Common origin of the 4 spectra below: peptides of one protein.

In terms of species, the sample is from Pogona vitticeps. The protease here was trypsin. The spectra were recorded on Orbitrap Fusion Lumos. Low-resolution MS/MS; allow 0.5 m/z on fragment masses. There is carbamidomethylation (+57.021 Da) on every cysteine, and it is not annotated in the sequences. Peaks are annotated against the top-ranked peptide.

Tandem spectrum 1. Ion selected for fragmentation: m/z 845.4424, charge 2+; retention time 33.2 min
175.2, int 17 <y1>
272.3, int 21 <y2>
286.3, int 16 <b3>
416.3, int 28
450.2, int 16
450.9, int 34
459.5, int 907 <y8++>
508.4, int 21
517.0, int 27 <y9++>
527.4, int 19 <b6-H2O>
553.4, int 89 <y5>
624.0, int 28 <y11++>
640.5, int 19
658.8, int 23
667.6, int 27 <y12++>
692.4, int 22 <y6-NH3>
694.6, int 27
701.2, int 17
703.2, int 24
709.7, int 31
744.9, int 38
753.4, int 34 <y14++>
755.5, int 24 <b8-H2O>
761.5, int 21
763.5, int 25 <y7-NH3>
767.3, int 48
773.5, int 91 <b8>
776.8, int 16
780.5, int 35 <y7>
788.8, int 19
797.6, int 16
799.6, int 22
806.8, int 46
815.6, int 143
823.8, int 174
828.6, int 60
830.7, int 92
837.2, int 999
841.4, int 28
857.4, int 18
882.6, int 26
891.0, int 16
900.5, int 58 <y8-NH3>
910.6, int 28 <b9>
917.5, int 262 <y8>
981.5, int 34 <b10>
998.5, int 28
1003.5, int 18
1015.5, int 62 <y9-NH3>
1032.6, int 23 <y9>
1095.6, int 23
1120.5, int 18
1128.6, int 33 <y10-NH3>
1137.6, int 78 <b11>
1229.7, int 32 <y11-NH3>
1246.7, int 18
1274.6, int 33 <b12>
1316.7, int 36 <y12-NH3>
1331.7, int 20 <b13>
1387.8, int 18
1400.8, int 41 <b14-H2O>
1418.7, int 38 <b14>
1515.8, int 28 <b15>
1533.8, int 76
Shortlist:
- LATASTIDHARHGSPR, near certain, 99%

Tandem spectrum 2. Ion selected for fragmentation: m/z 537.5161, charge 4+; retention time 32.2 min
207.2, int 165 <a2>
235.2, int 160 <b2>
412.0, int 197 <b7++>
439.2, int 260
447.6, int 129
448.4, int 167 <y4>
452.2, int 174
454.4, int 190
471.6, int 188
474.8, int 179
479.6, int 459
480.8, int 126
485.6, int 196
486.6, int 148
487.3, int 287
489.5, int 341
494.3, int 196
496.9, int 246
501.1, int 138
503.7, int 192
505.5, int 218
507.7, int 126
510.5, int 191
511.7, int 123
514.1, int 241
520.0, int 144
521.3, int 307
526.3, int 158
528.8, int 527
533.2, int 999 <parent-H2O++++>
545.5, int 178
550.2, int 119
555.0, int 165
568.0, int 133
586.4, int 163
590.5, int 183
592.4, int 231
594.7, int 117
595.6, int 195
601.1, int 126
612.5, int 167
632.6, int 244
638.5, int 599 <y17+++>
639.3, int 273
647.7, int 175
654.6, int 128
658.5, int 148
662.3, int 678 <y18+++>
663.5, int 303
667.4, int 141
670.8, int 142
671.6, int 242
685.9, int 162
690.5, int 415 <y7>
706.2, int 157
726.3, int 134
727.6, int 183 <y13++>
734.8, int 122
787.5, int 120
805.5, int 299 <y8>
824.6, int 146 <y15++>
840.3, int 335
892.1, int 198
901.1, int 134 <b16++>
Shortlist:
- YAHKGHKGYYHDGQGTLSK, near certain, 99%

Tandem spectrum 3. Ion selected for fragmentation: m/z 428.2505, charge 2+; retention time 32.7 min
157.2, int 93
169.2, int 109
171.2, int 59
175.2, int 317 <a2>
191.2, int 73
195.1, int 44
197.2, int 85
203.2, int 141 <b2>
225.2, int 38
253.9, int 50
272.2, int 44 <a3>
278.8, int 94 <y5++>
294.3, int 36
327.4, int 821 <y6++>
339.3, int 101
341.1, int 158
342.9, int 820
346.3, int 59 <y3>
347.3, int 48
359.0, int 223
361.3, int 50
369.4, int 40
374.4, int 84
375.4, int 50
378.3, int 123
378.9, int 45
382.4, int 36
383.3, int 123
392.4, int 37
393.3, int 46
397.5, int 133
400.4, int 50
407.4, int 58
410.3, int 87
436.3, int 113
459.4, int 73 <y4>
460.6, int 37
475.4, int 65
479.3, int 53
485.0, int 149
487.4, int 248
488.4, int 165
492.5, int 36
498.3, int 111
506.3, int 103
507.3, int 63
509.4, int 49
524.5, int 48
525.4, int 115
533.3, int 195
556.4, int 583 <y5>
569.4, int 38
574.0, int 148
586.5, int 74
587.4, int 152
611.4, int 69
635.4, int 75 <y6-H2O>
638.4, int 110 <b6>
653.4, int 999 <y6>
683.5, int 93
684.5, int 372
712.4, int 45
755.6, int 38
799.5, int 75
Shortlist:
- TTPPLQAK, near certain, 98%

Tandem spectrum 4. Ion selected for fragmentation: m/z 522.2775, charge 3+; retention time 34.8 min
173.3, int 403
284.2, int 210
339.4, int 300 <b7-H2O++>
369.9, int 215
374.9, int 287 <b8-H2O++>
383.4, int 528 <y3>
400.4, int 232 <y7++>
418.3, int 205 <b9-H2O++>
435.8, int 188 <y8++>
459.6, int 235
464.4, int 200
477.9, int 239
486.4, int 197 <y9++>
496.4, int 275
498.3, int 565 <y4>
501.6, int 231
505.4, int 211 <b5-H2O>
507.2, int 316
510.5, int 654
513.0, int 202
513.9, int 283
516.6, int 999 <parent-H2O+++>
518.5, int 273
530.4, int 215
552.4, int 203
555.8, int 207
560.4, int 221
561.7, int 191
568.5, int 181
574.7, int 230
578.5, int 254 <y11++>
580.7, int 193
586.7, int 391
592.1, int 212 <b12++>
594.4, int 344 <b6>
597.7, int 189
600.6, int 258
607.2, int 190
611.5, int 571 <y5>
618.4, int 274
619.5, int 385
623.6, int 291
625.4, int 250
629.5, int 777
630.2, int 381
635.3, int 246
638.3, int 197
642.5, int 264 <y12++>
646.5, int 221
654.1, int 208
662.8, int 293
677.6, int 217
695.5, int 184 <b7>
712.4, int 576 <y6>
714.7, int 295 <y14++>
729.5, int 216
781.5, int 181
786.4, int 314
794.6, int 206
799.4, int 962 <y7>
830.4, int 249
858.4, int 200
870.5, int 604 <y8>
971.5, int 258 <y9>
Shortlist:
- HGSKLATASTIDHAR, near certain, 99%

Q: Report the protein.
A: Myelin basic protein (MBP, A0ABM5GB13).

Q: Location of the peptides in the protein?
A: HGSKLATASTIDHAR (145-159), LATASTIDHARHGSPR (149-164), TTPPLQAK (291-298), YAHKGHKGYYHDGQGTLSK (328-346).

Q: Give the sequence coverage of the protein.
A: That is 47 of 368 residues, so 13%.